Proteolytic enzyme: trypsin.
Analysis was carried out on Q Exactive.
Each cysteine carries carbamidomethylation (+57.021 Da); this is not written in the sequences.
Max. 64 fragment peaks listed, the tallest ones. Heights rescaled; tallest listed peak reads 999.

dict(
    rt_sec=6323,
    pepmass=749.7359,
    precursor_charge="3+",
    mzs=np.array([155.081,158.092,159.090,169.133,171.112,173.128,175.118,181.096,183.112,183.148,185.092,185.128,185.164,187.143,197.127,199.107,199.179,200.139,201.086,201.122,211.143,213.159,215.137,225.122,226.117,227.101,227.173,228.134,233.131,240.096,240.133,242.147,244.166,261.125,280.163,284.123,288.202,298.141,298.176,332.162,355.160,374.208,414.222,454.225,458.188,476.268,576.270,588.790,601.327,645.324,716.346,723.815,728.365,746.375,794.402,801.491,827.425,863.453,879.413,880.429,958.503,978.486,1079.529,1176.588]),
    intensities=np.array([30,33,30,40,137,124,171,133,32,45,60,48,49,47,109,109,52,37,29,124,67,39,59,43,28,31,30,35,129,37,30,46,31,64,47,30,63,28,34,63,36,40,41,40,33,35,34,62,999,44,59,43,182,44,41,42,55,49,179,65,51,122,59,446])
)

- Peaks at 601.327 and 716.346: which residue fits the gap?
  The interval measures 115.019 and matches aspartate (D), residue mass 115.027.

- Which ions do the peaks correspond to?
  y1 +R 175.12
y2 +L 288.20
y5 +PSE 601.33
y6 +D 716.35
y7 +Y 879.41
y8 +V 978.49
y9 +T 1079.53
y10 +P 1176.59
y10^2+ 588.79
b2 +M[+15.9949]I 261.13
b3 +L 374.21
b6 +DGV 645.32
b7 +T 746.38
y1-NH3 158.09
b2-CH4SO 197.13
b7-H2O 728.37
b8-H2O 827.43
a2 233.13
internal-PT-CO 171.11
internal-VT-CO 173.13
internal-PT-H2O 181.10
internal-VT-H2O 183.11
internal-LP-CO 183.15
internal-PS 185.09
internal-VL-CO 185.16
internal-PT 199.11
internal-IL-CO 199.18
internal-VT 201.12
internal-LP 211.14
internal-VL 213.16
internal-IL 227.17
internal-PTV-H2O 280.16
internal-PTV 298.18

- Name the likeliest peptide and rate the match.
  M[+15.9949]ILDGVTVLLPTVYDPSELR, secure, 99%

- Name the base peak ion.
  m/z 601.327 is y5: the last 5 residues (PSELR), charge 1+.

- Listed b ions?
  b2, b3, b6 and b7.